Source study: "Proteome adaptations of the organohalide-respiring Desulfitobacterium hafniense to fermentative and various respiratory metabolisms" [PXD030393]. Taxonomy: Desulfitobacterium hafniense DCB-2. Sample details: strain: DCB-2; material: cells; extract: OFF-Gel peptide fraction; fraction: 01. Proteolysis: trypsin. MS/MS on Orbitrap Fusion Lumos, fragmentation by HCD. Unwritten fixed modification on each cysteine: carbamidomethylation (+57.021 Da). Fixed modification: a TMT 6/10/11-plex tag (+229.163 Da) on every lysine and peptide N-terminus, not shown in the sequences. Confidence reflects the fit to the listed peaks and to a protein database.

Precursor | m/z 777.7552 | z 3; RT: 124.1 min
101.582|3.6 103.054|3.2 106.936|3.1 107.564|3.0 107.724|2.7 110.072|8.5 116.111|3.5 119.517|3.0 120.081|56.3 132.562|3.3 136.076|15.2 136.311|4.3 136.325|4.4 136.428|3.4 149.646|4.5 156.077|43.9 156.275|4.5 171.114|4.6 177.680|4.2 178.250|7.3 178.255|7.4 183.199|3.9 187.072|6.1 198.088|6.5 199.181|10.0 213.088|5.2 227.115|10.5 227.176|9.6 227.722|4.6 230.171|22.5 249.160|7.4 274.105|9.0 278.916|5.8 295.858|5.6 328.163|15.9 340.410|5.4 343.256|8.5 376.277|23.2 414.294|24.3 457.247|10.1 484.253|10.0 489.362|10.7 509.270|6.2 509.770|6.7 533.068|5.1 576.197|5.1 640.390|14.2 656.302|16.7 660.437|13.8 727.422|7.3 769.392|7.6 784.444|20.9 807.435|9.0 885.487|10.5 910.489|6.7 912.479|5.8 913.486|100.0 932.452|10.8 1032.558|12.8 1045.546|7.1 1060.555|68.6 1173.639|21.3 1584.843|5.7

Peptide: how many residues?
A total of 20 residues.

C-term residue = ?
Histidine (H).

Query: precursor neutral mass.
2330.244 Da, calculated as (m/z − 1.00728) × 3.

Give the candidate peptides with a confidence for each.
IAPESGEFIIIYLGDGVTAH
Est. probability: 99%
Competing matches: -

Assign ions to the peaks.
- 913.49: b7+
- 1060.56: b8+
- 120.08: imm(F)
- 156.08: y1+
- 414.29: b2+
- 230.17: intact tag
- 1173.64: b9+
- 784.44: b6+
- 656.30: y7+
- 328.16: y3+
- 136.08: imm(Y)
- 640.39: b4+
- 1032.56: a8+
- 932.45: y9+
- 227.12: y2+
- 885.49: a7+
- 484.25: y5+
- 199.18: II-CO internal
- 227.18: II internal
- 274.11: ESG internal
- 343.26: b1+
- 110.07: imm(H)
- 769.39: y8+
- 727.42: b5+
- 187.07: GE internal
- 171.11: LG internal

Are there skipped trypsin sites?
None present.